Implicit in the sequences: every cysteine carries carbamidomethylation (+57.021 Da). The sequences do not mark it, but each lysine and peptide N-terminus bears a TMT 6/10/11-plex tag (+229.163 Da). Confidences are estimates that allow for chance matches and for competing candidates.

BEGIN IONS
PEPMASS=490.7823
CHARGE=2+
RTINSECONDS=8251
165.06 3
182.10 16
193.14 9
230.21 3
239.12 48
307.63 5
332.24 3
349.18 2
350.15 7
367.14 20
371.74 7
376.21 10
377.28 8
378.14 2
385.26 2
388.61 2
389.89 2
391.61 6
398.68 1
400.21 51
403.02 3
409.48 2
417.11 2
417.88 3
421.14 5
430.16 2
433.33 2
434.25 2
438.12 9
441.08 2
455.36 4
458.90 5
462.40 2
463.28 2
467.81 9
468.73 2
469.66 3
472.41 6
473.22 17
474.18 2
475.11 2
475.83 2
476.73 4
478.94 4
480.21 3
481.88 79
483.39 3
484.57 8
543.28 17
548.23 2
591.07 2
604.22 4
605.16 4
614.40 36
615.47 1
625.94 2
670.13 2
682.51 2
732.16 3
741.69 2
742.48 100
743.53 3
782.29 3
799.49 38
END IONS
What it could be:
* VTIAQGY - firm, 98%
Mods: only the fixed ones
Calculated monoisotopic mass: 979.5541 Da
Precursor error: -4.2 ppm
Cleavages seen: 4 of 6
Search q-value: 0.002
Taxon: Rattus norvegicus
Measured neutral mass: 979.550 Da
Cleavage: one end was not made by the enzyme
Order taken from the database: V1-I3
Labelled peaks: {"182.10": "y1", "239.12": "y2", "349.18": "y3-18", "350.15": "y3-17", "367.14": "y3", "421.14": "y4-17", "438.12": "y4", "481.88": "precursor-18^2+", "543.28": "b3", "614.40": "b4", "615.47": "b4 iso1", "742.48": "b5", "743.53": "b5 iso1", "799.49": "b6"}

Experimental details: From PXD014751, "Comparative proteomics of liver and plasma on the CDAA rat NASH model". The biological material was derived from Rattus norvegicus. The sample: strain: Han Wistar (RjHan:WI); time: 12 weeks on diet; diet: CDAA and CSAA animals mixed in one TMT plex. Proteins were subjected to digestion with trypsin. Fragmentation: CID; instrument: Orbitrap Fusion Lumos. Fragments were measured at unit resolution, so match them within 0.5 m/z.